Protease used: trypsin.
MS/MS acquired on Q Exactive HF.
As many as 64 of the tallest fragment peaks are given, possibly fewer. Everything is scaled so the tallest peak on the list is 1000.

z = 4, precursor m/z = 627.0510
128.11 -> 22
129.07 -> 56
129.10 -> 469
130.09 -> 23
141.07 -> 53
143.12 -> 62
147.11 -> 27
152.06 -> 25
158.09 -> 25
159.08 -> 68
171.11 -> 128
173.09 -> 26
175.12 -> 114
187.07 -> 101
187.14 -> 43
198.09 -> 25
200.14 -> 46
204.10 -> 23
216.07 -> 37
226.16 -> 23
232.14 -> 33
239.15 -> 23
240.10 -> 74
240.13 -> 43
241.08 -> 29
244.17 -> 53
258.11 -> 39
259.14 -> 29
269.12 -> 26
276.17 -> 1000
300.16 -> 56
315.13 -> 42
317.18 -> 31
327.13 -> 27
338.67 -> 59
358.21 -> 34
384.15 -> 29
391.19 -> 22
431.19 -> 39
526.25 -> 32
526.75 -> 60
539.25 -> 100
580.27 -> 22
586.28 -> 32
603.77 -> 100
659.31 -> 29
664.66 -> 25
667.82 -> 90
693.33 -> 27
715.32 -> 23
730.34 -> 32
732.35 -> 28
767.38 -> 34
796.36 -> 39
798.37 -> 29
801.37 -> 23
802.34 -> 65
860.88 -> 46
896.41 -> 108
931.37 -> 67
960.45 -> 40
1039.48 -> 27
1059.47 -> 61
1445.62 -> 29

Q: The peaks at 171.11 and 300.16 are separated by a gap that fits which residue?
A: Spacing 129.05 -> glutamate (E), residue mass 129.04.

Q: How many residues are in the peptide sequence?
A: Its length is 22 residues.

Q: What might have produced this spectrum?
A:
- LGEQSAKAEEQKEGNTEERDTR (0.99)

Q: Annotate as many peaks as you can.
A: int SA-H2O (141.07), a2+ (143.12), y1-NH3+ (158.09), int SA (159.08), b2+ (171.11), y1+ (175.12), int GE (187.07), int AK (200.14), int EQ-H2O (240.10), int EQ (258.11), y2-NH3+ (259.14), y2+ (276.17), b3+ (300.16), int GEQ (315.13), y5++ (338.67), int SAKA (358.21), y3+ (391.19), y9++ (539.25), b6+ (586.28), y10++ (603.77), y5-NH3+ (659.31), y11++ (667.82), y18+++ (693.33), y13++ (796.36), y14++ (860.88), y15++ (896.41), y16++ (960.45), y18++ (1039.48), y9-H2O+ (1059.47)

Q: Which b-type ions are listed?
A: b2, b3 and b6.